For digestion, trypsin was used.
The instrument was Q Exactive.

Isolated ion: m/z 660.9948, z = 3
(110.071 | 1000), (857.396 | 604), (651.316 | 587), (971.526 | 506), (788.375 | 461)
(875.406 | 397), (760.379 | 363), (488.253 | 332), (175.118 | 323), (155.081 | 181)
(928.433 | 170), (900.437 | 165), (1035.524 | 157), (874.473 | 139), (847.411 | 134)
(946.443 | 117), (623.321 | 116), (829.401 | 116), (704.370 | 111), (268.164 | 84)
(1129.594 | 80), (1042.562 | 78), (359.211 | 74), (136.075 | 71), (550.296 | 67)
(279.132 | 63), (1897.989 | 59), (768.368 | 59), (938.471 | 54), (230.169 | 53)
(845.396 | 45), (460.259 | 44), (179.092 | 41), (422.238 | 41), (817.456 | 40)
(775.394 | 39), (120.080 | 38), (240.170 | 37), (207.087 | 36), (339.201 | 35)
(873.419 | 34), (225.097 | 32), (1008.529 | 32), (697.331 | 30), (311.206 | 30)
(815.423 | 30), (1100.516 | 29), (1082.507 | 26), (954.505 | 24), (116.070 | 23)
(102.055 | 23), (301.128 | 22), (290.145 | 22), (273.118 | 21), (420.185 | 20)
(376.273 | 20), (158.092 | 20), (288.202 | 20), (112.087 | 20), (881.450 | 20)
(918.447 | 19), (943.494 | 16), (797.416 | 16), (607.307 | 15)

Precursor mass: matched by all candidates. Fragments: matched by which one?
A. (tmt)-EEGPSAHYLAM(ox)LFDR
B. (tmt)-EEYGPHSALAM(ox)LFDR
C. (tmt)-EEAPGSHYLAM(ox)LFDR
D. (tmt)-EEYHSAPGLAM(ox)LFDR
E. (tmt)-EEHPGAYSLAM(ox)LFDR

The answer is D.

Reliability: very high
Marked peaks: {"102.06": "imm. E", "110.07": "imm. H", "112.09": "imm. R-NH3", "120.08": "imm. F", "136.08": "imm. Y", "155.08": "PG internal", "158.09": "y1-NH3", "175.12": "y1", "207.09": "HS-H2O internal", "225.10": "HS internal", "230.17": "tag ion", "268.16": "PGL internal", "273.12": "y2-NH3", "290.15": "y2", "301.13": "YH internal", "339.20": "APGL internal", "359.21": "b1", "420.19": "y3-NH3", "460.26": "a2", "488.25": "b2", "550.30": "y4", "607.31": "b9 2+", "623.32": "a3", "651.32": "b3", "697.33": "y5", "704.37": "y6-CH4SO", "760.38": "a4", "768.37": "y6", "788.38": "b4", "817.46": "y7-CH4SO", "847.41": "a5", "857.40": "b5-H2O", "874.47": "y8-CH4SO", "875.41": "b5", "881.45": "y7", "918.45": "a6", "928.43": "b6-H2O", "938.47": "y8", "946.44": "b6", "971.53": "y9-CH4SO", "1035.52": "y9", "1042.56": "y10-CH4SO", "1082.51": "b8-H2O", "1100.52": "b8", "1129.59": "y11-CH4SO"}